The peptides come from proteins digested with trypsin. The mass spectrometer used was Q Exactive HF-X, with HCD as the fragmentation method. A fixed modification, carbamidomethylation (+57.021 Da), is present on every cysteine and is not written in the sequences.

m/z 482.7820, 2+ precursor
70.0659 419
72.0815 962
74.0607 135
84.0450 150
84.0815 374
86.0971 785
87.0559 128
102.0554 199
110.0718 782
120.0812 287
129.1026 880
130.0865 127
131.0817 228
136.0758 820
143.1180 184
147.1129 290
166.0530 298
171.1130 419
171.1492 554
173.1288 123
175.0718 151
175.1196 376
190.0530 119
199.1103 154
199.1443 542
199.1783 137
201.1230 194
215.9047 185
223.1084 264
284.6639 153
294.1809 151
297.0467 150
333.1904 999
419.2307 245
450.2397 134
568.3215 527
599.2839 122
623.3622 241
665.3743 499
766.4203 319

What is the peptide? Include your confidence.
VVTPPAQPR, 95%

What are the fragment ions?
{"70.07": "immonium P", "72.08": "immonium V", "74.06": "immonium T", "84.05": "immonium Q-NH3", "171.15": "a2+", "175.12": "y1+", "199.14": "b2+", "284.66": "y5++", "333.19": "y6++", "568.32": "y5+", "665.37": "y6+", "766.42": "y7+"}

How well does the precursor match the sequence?
Expected m/z 482.7824; deviation -0.7 ppm.

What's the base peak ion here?
m/z 333.1904, ion y6++, the last 6 residues (PPAQPR), charge 2+.

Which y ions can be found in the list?
y1, y5, y6 and y7.

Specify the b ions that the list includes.
b2.